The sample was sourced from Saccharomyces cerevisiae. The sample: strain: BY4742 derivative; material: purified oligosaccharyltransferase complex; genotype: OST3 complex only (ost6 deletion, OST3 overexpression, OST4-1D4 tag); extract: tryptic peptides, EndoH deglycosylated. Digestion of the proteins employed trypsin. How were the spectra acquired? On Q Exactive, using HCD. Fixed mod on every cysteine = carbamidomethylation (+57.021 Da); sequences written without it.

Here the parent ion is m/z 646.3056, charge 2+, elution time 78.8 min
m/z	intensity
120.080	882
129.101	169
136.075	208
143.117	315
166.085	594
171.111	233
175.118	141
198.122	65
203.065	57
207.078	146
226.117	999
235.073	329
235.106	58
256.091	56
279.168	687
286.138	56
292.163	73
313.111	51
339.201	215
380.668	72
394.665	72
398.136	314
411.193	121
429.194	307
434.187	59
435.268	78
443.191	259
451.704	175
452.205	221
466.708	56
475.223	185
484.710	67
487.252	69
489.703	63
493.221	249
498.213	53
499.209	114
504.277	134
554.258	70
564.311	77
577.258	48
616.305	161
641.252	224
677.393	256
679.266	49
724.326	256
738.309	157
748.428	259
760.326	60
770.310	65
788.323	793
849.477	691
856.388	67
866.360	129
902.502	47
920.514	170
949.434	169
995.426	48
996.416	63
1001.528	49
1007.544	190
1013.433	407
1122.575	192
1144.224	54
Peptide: M[Oxidation]SYKDFPQLF, 99%
Modifications: oxidation on M1
Molecular formula: C61H86N12O17S
Precursor error: +0.9 ppm
Intensity explained: 57%
Bond coverage: 7 of 9
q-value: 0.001
Protein match: Dolichyl-diphosphooligosaccharide--protein glycosyltransferase subunit STT3 (STT3, P39007)
Location: 632-641
Order taken from the database: M1-S2, K4-D5
Fragment annotation:
| m/z | ion |
|---|---|
| 120.080 | imm. F |
| 136.075 | imm. Y |
| 166.085 | y1 |
| 198.122 | PQ-CO internal |
| 207.078 | a2 |
| 226.117 | PQ internal |
| 235.073 | b2 |
| 279.168 | y2 |
| 292.163 | YK internal |
| 339.201 | PQL internal |
| 394.665 | b6++ |
| 398.136 | b3 |
| 434.187 | b7-H2O++ |
| 443.191 | b7++ |
| 487.252 | y4-NH3 |
| 498.213 | b8-H2O++ |
| 504.277 | y4 |
| 554.258 | YKDF internal |
| 577.258 | b5-CH4SO |
| 641.252 | b5 |
| 724.326 | b6-CH4SO |
| 760.326 | a6 |
| 770.310 | b6-H2O |
| 788.323 | b6 |
| 949.434 | b8-CH4SO |
| 995.426 | b8-H2O |
| 1013.433 | b8 |